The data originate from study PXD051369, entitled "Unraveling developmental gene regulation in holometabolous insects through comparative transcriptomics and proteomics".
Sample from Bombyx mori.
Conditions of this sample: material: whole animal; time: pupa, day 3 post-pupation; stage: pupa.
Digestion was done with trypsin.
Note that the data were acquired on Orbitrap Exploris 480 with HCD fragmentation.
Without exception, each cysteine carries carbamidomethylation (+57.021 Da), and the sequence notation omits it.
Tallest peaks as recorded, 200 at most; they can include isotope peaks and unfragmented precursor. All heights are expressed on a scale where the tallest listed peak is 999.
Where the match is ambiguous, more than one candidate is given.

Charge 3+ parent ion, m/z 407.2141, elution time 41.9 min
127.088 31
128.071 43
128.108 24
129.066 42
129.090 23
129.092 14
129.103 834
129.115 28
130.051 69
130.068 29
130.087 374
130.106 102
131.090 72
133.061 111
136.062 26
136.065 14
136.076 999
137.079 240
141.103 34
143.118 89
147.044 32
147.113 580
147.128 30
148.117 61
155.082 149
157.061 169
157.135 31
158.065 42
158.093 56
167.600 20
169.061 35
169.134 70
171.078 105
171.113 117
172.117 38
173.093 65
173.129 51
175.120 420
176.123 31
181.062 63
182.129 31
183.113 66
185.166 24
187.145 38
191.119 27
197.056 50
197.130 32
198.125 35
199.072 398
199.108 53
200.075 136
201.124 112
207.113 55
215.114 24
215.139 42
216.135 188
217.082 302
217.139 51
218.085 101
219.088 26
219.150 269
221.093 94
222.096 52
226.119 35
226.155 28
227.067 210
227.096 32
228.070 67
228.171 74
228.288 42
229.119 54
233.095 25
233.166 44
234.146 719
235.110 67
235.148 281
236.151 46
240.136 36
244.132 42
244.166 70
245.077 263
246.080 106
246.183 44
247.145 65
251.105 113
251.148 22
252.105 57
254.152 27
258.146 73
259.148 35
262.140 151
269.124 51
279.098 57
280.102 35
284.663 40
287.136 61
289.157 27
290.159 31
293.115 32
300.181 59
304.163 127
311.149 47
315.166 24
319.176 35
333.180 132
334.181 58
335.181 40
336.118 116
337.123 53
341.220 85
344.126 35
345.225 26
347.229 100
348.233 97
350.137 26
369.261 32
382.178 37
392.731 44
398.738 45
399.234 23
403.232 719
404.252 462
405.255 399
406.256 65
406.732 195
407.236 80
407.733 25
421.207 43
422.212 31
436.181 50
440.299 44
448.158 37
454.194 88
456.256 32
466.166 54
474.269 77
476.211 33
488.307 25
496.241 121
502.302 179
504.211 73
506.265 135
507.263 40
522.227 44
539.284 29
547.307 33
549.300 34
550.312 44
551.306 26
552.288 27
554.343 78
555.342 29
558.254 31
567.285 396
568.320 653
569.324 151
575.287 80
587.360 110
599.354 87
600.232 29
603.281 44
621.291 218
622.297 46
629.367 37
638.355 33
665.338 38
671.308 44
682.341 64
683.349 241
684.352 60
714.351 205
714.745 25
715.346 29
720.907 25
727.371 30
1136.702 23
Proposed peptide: VKYDDPVVER [90%]
Modifications: none
Chemical formula: C54H86N14O18
Calculated mass: 1218.6245 Da
Precursor mass error: -3.3 ppm
Intensity explained: 20%
Backbone bonds with an ion: 7 of 9
Protein match: Microsomal glutathione S-transferase 1 (A0A8R2QXT0)
Protein positions: 56-65
Precursor neutral mass: 1218.620 Da
Peak annotations: 175.12 = y1, 304.16 = y2, 403.23 = y3, 502.30 = y4, 599.35 = y5, 300.18 = y5^2, 228.17 = b2, 506.27 = b4, 621.29 = b5, 311.15 = b5^2, 158.09 = y1-NH3, 287.14 = y2-NH3, 603.28 = b5-H2O, 129.12 = immonium R, 136.08 = immonium Y, 137.08 = immonium Y+i, 176.12 = y1+i, 622.30 = b5+i